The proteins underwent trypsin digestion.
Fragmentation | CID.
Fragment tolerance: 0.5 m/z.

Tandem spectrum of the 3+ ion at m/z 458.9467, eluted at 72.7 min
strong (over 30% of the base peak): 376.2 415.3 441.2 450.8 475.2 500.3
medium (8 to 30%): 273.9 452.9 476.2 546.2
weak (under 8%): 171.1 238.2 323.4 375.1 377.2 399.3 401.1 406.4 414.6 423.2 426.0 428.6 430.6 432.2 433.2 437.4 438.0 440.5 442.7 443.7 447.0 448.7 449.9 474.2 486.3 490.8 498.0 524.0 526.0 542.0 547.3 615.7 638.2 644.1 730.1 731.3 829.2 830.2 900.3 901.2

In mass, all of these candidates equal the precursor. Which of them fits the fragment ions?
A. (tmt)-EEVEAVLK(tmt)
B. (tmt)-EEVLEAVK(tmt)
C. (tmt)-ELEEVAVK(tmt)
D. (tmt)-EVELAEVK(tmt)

Option C. Matches among the b and y ions: 1 for A, 7 for B, 9 for C and 4 for D.

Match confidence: probable
Explained peaks: 238.2 y2 2+, 273.9 y3 2+, 323.4 y4 2+, 376.2 y1, 377.2 y1 M+1, 415.3 b5 2+, 450.8 b6 2+, 452.9 precursor-H2O 3+, 475.2 y2, 476.2 y2 M+1, 500.3 b7 2+, 546.2 y3, 547.3 y3 M+1, 730.1 b4, 731.3 b4 M+1, 829.2 b5, 830.2 b5 M+1, 900.3 b6, 901.2 b6 M+1